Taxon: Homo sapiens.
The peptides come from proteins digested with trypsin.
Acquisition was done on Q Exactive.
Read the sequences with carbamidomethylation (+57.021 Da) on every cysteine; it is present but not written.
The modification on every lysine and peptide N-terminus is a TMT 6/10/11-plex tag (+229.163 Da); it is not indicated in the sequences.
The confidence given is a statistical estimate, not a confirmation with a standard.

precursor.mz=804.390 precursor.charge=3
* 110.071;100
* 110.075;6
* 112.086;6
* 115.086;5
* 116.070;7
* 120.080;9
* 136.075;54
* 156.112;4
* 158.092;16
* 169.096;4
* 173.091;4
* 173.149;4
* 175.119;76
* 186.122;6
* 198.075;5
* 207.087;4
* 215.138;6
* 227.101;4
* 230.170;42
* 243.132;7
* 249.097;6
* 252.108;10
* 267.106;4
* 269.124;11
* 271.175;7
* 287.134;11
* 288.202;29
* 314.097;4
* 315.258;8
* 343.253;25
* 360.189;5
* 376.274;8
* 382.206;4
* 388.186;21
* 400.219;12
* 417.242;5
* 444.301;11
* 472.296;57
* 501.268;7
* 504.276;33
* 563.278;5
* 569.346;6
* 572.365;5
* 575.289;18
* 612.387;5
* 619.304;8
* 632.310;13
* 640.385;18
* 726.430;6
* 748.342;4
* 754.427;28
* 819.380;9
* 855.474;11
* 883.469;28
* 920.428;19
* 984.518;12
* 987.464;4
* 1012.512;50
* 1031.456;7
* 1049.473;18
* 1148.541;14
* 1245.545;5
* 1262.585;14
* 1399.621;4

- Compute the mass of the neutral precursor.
  Mass (neutral) 2410.148 Da, computed as (m/z − 1.00728) × 3.

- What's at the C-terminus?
  The residue is arginine (R).

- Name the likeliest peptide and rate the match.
  LEPANEEHNVETAEDSEIR, probability 99%

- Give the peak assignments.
  175.119 y(1) +R, 288.202 y(2) +I, 417.242 y(3) +E, 504.276 y(4) +S, 619.304 y(5) +D, 748.342 y(6) +E, 819.380 y(7) +A, 920.428 y(8) +T, 1049.473 y(9) +E, 1148.541 y(10) +V, 1262.585 y(11) +N, 343.253 b(1) +L, 472.296 b(2) +E, 569.346 b(3) +P, 640.385 b(4) +A, 754.427 b(5) +N, 883.469 b(6) +E, 1012.512 b(7) +E, 575.289 b(8) 2+ +H, 632.310 b(9) 2+ +N, 158.092 y(1)-NH3, 271.175 y(2)-NH3, 400.219 y(3)-NH3, 1031.456 y(9)-H2O, 1245.545 y(11)-NH3, 315.258 a(1), 444.301 a(2), 612.387 a(4), 726.430 a(5), 855.474 a(6), 984.518 a(7), 169.096 PA internal, 173.091 TA internal, 215.138 EI-CO internal, 227.101 EP internal, 243.132 EI internal, 249.097 EH-H2O internal, 252.108 HN internal, 267.106 EH internal, 110.071 immonium H, 112.086 immonium R-NH3, 230.170 tag ion

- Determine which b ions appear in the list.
  b1, b2, b3, b4, b5, b6, b7, b8 and b9.

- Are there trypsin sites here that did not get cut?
  Missed sites: 0.

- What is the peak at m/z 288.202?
  Assignment for m/z 288.202: y(2), i.e. the last 2 residues (IR), charge 1+.

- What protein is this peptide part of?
  Transcription termination factor 1 (TTF1, Q15361), residues 457 to 475.